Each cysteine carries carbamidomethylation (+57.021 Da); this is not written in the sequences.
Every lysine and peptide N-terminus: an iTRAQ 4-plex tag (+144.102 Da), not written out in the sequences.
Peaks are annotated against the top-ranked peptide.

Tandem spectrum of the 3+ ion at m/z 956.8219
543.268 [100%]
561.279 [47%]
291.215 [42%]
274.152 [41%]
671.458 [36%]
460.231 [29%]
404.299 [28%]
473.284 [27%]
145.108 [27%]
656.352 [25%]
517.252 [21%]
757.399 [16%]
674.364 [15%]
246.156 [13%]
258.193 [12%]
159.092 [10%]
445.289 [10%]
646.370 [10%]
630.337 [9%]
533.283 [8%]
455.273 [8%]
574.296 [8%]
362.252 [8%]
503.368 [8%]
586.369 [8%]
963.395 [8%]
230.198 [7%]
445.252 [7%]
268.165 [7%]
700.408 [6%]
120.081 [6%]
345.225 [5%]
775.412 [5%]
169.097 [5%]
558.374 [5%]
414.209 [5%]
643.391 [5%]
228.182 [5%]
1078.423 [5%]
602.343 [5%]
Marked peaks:
| m/z | ion |
|---|---|
| 120.081 | imm. F |
| 145.108 | tag ion |
| 159.092 | imm. W |
| 230.198 | a1 |
| 258.193 | b1 |
| 268.165 | int. PAV |
| 291.215 | y1 |
| 345.225 | b2 |
| 404.299 | y2 |
| 445.252 | int. GKD |
| 445.289 | a3 |
| 455.273 | b3-H2O |
| 473.284 | b3 |
| 503.368 | y3 |
| 558.374 | a4 |
| 574.296 | int. DEGK |
| 586.369 | b4 |
| 643.391 | b5 |
| 671.458 | y5 |
| 700.408 | b6 |
Candidates:
  LSQLGGFSWDNCDEGKDPAVIK (90%)
PTMs: only the fixed ones
Calculated monoisotopic mass: 2867.4489 Da
Precursor mass error: -1.8 ppm
Intensity explained: 42%
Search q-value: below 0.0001
Source protein: Ganglioside GM2 activator (Gm2a, Q60648)
Protein's organism: Mus musculus
Residues whose order the peaks leave open: F7-D17, P18-A19

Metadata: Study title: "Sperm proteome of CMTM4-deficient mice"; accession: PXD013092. Sampled organism(s): Mus musculus. Protease for the digest: trypsin. Spectrometer: Q Exactive.